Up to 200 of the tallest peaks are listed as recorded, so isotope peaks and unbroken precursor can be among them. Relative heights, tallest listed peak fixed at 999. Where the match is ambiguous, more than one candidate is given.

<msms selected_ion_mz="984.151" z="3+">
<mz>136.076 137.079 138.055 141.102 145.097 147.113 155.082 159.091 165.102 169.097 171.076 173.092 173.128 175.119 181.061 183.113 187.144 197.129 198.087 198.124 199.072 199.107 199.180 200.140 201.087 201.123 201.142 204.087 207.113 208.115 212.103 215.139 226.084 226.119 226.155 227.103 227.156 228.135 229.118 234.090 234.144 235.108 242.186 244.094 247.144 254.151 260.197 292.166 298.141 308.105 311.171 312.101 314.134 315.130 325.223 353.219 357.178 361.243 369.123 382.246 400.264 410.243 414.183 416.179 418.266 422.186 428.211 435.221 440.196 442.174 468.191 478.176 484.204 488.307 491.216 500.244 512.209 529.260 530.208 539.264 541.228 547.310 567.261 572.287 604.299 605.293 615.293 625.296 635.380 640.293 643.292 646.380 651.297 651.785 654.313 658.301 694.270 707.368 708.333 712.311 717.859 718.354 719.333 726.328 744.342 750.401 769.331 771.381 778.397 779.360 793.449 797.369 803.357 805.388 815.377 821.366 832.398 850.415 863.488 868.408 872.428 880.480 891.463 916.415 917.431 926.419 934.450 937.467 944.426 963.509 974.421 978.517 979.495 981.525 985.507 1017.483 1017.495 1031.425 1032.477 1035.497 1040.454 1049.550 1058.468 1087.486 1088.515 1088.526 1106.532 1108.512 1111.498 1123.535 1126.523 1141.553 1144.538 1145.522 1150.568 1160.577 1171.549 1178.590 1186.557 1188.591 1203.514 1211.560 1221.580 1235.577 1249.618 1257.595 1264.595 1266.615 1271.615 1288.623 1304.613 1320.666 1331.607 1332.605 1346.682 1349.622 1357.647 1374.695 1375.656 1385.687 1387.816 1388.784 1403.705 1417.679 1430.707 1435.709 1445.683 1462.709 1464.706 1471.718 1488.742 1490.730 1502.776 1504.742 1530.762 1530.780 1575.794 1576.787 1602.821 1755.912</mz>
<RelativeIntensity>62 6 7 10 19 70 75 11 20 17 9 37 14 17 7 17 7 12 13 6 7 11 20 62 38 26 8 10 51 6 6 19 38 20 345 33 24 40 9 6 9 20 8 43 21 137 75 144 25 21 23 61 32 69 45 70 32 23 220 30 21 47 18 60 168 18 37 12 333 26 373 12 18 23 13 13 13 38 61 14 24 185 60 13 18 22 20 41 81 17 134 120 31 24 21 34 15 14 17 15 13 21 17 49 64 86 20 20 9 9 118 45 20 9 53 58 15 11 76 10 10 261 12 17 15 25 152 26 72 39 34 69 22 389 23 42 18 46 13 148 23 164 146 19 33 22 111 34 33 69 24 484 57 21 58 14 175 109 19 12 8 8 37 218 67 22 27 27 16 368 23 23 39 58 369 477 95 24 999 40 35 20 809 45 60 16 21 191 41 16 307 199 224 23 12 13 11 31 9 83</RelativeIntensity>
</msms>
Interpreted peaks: 147.113 -> y1 +K, 260.197 -> y2 +L, 361.243 -> y3 +T, 418.266 -> y4 +G, 547.310 -> y5 +E, 646.380 -> y6 +V, 793.449 -> y7 +F, 880.480 -> y8 +S, 981.525 -> y9 +T, 1141.553 -> y10 +C(+57.02), 1288.623 -> y11 +F, 1375.656 -> y12 +S, 1488.742 -> y13 +I, 292.166 -> b2 +YK, 605.293 -> b5 +PES, 821.366 -> b7 +SE, 934.450 -> b8 +I, 1035.497 -> b9 +T, 1106.532 -> b10 +A, 1235.577 -> b11 +E, 1349.622 -> b12 +N, 1462.709 -> b13 +I, 1575.794 -> b14 +I, 242.186 -> y2-H2O, 201.123 -> y4-NH3^2, 963.509 -> y9-H2O, 1123.535 -> y10-H2O, 1357.647 -> y12-H2O, 1471.718 -> y13-NH3, 1385.687 -> y25-NH3^2, 803.357 -> b7-H2O, 917.431 -> b8-NH3, 1017.483 -> b9-H2O, 1088.515 -> b10-H2O, 1331.607 -> b12-H2O, 1332.605 -> b12-NH3, 1445.683 -> b13-NH3, 1144.538 -> b20-NH3^2, 145.097 -> int TA-CO, 155.082 -> int TA-H2O, 173.092 -> int TA, 187.144 -> int IT-CO, 197.129 -> int IT-H2O, 199.107 -> int PE-CO, 200.140 -> int NI-CO, 201.087 -> int AE, 207.113 -> int SF-CO, 215.139 -> int IT, 226.084 -> int EN-H2O, 226.155 -> int KP, 227.103 -> int PE, 228.135 -> int NI, 229.118 -> int VE, 235.108 -> int SF, 244.094 -> int EN, 247.144 -> int FV, 308.105 -> int FC(+57.02), 314.134 -> int PES, 315.130 -> int AEN, 357.178 -> int ENI, 416.179 -> int TAEN, 428.211 -> int AENI, 435.221 -> int TSFV, 530.208 -> int PESSE, 643.292 -> int PESSEI, 136.076 -> imm(Y), 137.079 -> imm(Y) iso1, 201.142 -> int NI-CO iso1, 208.115 -> int SF-CO iso1, 227.156 -> int KP iso1
Hits:
1. YKPESSEITAENIISFC(+57.02)TSFVEGTLK - 0.99
Modifications: carbamidomethylation on C17; Elemental formula: C131H204N30O45S; Calculated mass: 2949.4318 Da; Bond coverage: 21 of 25; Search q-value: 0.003; From protein: Protein disulfide-isomerase (p4hb, A0A0R4IPV5); Organism: Danio rerio

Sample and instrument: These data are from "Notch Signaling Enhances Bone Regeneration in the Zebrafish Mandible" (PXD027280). Sampled organism(s): Danio rerio. Experimental condition: material: regenerating mandible tissue. Digestion of the proteins employed trypsin. Acquired on Q Exactive HF. Fragments with a clear isotope pattern were recalculated as singly charged ions.